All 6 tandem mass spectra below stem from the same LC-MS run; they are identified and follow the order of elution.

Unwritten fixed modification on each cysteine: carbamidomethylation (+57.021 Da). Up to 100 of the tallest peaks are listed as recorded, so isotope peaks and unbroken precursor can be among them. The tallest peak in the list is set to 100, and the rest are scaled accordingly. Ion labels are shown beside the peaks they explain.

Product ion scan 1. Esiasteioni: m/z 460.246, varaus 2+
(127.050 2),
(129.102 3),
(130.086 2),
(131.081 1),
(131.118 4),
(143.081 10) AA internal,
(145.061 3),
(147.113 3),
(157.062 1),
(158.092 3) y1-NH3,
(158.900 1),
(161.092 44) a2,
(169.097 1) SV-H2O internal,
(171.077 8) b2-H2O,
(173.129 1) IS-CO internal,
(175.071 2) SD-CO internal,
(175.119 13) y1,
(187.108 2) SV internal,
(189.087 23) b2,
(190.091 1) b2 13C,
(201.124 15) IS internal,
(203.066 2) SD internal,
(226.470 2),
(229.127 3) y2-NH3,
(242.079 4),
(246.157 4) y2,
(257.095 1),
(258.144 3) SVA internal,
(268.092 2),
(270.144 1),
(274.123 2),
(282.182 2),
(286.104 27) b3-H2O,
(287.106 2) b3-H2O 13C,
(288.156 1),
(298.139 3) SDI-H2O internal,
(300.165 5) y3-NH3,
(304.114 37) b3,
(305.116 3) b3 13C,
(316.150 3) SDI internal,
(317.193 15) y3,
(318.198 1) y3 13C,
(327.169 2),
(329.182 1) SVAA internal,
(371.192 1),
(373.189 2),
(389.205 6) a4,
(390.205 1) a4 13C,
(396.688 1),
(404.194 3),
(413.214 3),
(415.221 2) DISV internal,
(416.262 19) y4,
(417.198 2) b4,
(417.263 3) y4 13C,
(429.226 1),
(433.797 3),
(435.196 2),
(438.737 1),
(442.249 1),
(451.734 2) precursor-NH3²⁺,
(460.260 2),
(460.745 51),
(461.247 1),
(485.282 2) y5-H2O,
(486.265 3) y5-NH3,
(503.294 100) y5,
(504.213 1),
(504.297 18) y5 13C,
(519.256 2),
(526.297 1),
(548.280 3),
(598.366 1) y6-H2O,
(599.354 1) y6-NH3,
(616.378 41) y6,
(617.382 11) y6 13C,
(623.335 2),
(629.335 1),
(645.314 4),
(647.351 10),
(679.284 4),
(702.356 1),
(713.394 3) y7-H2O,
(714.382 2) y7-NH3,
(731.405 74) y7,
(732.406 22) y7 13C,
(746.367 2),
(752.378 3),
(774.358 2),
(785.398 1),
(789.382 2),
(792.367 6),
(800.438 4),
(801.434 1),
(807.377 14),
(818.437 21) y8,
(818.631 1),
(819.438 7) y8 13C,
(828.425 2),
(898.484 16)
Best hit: TSDISVAAR
Chance of being right: 99%
Bonds covered: 8 of 8
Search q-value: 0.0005

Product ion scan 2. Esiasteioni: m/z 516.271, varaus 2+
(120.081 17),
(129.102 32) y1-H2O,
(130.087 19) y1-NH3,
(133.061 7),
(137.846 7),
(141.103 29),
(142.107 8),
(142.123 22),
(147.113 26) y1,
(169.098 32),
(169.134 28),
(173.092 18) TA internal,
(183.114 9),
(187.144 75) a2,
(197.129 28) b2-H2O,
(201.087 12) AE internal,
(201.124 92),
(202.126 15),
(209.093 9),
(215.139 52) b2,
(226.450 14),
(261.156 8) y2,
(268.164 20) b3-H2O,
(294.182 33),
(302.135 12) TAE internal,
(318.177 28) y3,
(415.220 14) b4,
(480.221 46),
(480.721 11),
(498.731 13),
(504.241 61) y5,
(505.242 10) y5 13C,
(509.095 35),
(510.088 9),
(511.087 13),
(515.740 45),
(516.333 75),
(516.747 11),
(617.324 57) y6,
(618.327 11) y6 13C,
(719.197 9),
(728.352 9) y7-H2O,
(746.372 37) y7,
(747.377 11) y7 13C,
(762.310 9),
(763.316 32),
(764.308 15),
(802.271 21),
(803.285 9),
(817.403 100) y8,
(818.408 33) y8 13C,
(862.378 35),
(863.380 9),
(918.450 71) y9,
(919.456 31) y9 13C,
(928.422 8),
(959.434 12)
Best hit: ITAEIGEGNK
Chance of being right: 99%
Bonds covered: 8 of 9
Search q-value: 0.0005

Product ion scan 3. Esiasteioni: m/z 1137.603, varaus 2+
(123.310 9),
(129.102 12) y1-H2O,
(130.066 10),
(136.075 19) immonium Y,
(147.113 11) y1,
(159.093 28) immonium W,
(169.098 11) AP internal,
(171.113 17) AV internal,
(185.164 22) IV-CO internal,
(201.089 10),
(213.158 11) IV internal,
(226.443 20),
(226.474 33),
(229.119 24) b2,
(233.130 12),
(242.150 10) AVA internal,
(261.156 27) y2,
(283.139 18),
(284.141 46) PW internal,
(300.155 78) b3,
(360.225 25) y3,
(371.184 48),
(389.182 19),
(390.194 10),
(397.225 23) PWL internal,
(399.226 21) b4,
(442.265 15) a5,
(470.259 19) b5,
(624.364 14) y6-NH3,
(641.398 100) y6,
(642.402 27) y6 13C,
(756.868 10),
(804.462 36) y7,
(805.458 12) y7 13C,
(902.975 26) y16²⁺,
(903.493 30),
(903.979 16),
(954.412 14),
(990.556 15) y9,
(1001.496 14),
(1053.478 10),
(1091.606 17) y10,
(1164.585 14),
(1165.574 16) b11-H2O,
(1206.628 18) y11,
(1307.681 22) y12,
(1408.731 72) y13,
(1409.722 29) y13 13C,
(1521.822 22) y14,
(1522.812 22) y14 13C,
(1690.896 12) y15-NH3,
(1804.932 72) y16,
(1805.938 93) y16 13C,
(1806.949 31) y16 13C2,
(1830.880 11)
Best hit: VEAVAPWLTTDTSVYPAIVNK
Chance of being right: 99%
Bonds covered: 15 of 20
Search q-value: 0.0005

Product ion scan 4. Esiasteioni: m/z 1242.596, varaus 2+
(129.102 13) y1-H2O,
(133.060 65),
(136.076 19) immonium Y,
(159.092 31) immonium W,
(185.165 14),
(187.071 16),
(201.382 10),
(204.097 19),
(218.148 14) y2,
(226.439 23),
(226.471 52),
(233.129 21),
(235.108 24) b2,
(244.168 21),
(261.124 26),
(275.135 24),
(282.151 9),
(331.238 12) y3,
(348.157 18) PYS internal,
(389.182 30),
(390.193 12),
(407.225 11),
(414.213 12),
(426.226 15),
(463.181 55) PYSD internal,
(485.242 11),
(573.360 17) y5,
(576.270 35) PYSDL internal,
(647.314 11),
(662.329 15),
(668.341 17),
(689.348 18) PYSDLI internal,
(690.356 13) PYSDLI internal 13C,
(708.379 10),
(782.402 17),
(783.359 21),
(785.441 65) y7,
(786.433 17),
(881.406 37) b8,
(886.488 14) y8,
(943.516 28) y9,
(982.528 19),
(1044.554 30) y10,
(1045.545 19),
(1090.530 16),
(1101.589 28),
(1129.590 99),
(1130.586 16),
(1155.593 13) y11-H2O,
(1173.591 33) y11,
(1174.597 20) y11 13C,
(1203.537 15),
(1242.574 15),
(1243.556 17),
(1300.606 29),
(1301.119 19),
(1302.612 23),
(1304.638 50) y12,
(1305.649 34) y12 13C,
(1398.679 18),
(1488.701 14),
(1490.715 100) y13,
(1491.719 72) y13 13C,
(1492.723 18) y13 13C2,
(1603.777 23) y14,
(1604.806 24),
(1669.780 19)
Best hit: AYAPYSDLIWMETGTPDLELAK
Chance of being right: 90%
Bonds covered: 12 of 21
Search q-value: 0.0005

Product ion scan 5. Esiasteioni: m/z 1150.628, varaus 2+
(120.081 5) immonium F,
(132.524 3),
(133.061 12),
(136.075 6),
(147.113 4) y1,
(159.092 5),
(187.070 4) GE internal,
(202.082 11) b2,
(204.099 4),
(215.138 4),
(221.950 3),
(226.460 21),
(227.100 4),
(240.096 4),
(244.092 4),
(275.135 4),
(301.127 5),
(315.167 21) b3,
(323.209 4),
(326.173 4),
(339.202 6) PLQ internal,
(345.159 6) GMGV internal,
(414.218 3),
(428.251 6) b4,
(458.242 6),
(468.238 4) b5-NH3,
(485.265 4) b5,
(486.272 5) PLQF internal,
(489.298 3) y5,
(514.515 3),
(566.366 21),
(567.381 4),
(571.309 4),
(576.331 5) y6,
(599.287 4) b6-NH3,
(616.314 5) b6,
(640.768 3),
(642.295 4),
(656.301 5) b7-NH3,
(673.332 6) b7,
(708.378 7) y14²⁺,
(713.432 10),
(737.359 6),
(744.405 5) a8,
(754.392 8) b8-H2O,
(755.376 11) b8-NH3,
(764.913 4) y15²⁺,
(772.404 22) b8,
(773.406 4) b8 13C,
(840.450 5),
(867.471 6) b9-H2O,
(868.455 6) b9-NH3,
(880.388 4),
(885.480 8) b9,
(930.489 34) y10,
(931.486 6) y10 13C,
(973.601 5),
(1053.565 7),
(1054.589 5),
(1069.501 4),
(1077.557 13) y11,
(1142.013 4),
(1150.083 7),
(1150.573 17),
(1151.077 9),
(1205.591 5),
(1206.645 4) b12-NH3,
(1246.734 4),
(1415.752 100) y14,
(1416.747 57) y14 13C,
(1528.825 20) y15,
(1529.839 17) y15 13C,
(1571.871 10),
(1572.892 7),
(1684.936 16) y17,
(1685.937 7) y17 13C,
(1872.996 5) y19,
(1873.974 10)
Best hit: SNLIGMGVIPLQFPAGESAASLK
Chance of being right: 90%
Bonds covered: 13 of 22
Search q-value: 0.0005

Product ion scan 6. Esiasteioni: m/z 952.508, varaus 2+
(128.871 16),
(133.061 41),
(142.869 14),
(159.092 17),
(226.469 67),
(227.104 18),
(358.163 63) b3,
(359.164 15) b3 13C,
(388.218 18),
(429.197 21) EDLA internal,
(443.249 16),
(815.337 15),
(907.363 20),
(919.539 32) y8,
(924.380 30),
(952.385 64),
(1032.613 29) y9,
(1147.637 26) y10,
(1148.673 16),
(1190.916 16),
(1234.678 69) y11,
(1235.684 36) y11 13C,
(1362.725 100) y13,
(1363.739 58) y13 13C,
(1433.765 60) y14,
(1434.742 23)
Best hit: LEDLAGASDITQFLAIAR
Chance of being right: 90%
Bonds covered: 7 of 17
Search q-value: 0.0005

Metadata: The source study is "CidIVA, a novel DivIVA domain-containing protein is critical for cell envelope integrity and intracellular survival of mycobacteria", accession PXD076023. FLAG immunoprecipitation from cell lysates; reduction with TCEP, alkylation with iodoacetamide, trypsin digestion 16 h at 37 °C, C18 cleanup; LC-MS/MS on Orbitrap, Proteome Discoverer results. Conditions of this sample: organism: Mycobacterium smegmatis; material: cell lysate immunoprecipitate; treatment: anti-FLAG pull-down; time: 12 h growth. The proteins had been digested by trypsin. The spectra come from orbitrap, and fragmentation was by HCD.